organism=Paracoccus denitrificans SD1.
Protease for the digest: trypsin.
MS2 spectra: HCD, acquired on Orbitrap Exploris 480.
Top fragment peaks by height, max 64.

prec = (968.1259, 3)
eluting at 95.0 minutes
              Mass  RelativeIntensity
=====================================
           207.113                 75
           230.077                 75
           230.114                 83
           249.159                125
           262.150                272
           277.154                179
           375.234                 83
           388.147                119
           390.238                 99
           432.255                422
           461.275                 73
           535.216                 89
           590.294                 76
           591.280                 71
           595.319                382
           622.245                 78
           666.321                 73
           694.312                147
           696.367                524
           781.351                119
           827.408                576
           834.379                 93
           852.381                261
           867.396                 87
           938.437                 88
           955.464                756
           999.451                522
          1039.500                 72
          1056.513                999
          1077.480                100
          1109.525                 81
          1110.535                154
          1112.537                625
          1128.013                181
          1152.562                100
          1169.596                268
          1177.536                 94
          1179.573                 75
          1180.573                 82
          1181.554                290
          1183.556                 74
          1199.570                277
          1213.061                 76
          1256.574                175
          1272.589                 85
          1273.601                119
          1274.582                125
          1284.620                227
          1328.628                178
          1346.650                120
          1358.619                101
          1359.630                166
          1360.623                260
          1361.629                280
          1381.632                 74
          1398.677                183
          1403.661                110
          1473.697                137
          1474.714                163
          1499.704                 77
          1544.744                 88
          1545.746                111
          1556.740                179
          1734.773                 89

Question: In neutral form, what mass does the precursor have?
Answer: 2901.356 Da, i.e. (m/z − 1.00728) × 3.

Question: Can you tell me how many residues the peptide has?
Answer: Residue count: 27.

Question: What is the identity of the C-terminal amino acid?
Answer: R, arginine.

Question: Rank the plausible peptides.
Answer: AGDIAEHSAFLSFGTNDLTQMTYGLSR (0.99)

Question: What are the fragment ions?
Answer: 1056.513 is y9+, 955.464 is y8+, 1112.537 is b11+, 827.408 is y7+, 696.367 is y6+, 999.451 is b10+, 432.255 is y4+, 595.319 is y5+, 1181.554 is b12-H2O+, 1199.570 is b12+, 262.150 is y2+, 1169.596 is y10+, 852.381 is b9+, 1284.620 is y11+, 1398.677 is y12+, 1556.740 is y14+, 1328.628 is b13-H2O+, 694.312 is b7+, 1273.601 is y23++, 781.351 is b8+, 388.147 is internal-GTND, 1403.661 is b14+, 1152.562 is y10-NH3+, 834.379 is b9-H2O+, 938.437 is y8-NH3+, 867.396 is b17++, 230.114 is internal-TQ, 375.234 is y3+, 1499.704 is y13+, 230.077 is internal-ND, 1381.632 is y12-NH3+, 666.321 is a7+, 591.280 is b12-H2O++

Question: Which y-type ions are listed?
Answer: y2, y3, y4, y5, y6, y7, y8, y9, y10, y11, y12, y13, y14 and y23.

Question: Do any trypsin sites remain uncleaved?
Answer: None were missed.

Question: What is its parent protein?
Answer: Pyruvate, phosphate dikinase (Pden_0541, A1AZF9), residues 720 to 746.

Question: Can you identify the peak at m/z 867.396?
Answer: The peak at m/z 867.396 belongs to b17++, i.e. the first 17 residues (AGDIAEHSAFLSFGTND), charge 2+.